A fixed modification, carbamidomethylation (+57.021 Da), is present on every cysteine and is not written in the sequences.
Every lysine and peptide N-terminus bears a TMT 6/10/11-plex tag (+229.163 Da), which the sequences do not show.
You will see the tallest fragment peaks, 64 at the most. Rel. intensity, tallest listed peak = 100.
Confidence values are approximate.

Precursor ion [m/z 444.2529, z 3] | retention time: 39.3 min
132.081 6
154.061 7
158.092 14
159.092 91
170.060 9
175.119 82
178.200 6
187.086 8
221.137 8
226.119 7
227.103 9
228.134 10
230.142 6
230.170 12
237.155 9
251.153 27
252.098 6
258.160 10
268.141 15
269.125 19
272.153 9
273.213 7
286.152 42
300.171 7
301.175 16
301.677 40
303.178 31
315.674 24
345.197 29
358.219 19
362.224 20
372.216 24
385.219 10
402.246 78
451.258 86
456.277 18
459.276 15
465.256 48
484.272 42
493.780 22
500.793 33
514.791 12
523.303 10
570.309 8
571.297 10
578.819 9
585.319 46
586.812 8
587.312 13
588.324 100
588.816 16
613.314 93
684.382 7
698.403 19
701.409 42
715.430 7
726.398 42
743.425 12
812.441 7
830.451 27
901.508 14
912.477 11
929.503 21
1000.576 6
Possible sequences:
1. DRELWVQR - 0.99
Elemental formula: C56[13C]4H96N17[15N]O16; Precursor mass error: +0.9 ppm; Organism: Mus musculus; Residues whose order the peaks leave open: none
What each peak is: [(175.12, "y1"), (303.18, "y2"), (402.25, "y3"), (588.32, "y4"), (701.41, "y5"), (830.45, "y6"), (493.78, "y7++"), (345.20, "b1"), (251.15, "b2++"), (315.67, "b3++"), (743.43, "b4"), (372.22, "b4++"), (929.50, "b5"), (465.26, "b5++"), (514.79, "b6++"), (578.82, "b7++"), (158.09, "y1-NH3"), (286.15, "y2-NH3"), (385.22, "y3-NH3"), (571.30, "y4-NH3"), (684.38, "y5-NH3"), (812.44, "y6-H2O"), (484.27, "b2-NH3"), (613.31, "b3-NH3"), (726.40, "b4-NH3"), (912.48, "b5-NH3"), (570.31, "b7-NH3++"), (715.43, "a4"), (901.51, "a5"), (228.13, "internal VQ"), (300.17, "internal LW"), (159.09, "immonium W"), (230.17, "whole tag")]

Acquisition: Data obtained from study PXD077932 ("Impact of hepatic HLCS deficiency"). The biological material was derived from Mus musculus. The sample: run type: fraction series; material: liver; genotype: Hlcs floxed; time: 24 h fasted; tmt mix: eGFP-injected control and iCre-injected Hlcs liver knockout; fraction: 17. Proteins were proteolysed with trypsin. MS instrument: Orbitrap Fusion Lumos | fragmentation: HCD.